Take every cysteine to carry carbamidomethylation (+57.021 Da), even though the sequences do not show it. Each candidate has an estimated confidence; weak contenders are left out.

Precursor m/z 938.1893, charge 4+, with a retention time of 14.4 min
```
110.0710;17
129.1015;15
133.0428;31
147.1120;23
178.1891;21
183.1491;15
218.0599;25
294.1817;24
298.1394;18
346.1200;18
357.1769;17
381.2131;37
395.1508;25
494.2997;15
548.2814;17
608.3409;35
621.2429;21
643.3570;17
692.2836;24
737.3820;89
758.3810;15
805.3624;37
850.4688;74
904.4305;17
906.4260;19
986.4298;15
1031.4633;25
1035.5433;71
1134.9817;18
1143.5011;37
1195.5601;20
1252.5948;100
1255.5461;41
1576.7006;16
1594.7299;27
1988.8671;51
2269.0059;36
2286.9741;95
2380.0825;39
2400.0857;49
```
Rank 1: EAPIHLDFDGCPLEPHCPEALVGCGQIENLSFK
Confidence: 99%
Alternatives: none in contention
Modifications: only the fixed ones | Molecular formula: C164H249N43O52S3 | Monoisotopic mass: 3748.7324 Da | Error: -1.1 ppm | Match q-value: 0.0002 | Observed mass: 3748.728 Da | Residues whose order the peaks leave open: E1-P3, I4-H5, L6-C11, P12-E14, P15-C17, P18-A20, L21-V22, G25-Q26
Ion assignments: 147.1120 = y1 | 294.1817 = y2 | 381.2131 = y3 | 494.2997 = y4 | 608.3409 = y5 | 737.3820 = y6 | 850.4688 = y7 | 1035.5433 = y9 | 1195.5601 = y10 | 1252.5948 = y11 | 298.1394 = b3 | 548.2814 = b5 | 1255.5461 = b11 | 1594.7299 = b14 | 1988.8671 = b17 | 1143.5011 = b20 2+ | 129.1015 = y1-H2O | 643.3570 = b6-H2O | 758.3810 = b7-H2O | 1576.7006 = b14-H2O | 218.0599 = GC internal | 346.1200 = CGQ internal | 357.1769 = IEN internal | 395.1508 = PHC internal | 621.2429 = PHCPE internal | 692.2836 = PHCPEA internal | 110.0710 = imm. H | 133.0428 = imm. C(cam)

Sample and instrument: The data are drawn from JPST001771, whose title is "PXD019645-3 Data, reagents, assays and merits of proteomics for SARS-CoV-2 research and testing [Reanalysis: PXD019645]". Cleaved with trypsin. Mass spectrometer: Orbitrap Fusion Lumos.